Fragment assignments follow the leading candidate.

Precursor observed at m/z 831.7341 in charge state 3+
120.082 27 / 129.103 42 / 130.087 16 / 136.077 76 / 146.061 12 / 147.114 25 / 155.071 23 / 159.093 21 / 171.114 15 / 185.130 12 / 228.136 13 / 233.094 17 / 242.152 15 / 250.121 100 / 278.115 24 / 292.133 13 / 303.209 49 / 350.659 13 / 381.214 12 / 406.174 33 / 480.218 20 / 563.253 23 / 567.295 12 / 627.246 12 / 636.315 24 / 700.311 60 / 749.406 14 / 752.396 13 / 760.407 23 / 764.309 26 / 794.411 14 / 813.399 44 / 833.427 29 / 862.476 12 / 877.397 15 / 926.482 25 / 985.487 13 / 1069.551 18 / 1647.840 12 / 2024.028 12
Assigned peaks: y1 +K at 147.114; y4 +EM[+15.9949]G at 480.218; y5 +M[+15.9949] at 627.246; y6 +H at 764.309; y7 +I at 877.397; b2 +NY at 278.115; b3 +Q at 406.174; y1-H2O at 129.103; y1-NH3 at 130.087; y5-CH4SO at 563.253; y6-CH4SO at 700.311; y7-CH4SO at 813.399; y8-CH4SO at 926.482; y17-CH4SO at 2024.028; a2 at 250.121; Y immonium at 136.077
Candidate sequences:
1. NYQYTLHNIDQLLIHM[+15.9949]EM[+15.9949]GK [highly likely]
Elemental formula: C109H169N29O34S2; Precursor mass error: -0.9 ppm; Explained intensity: 57%; Backbone bonds with an ion: 7 of 19; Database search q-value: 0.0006; Source protein: Zinc finger FYVE domain-containing protein 16 (ZFYVE16, Q7Z3T8); Position in protein: 1234-1253; Order not fixed by the main ion series: N1-Y2, Y4-L13, E17-G19

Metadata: Sample species: Homo sapiens. The digesting enzyme was trypsin. Instrument for these spectra: Q Exactive. Fragment peaks have been charge-reduced to 1+ wherever their charge could be determined.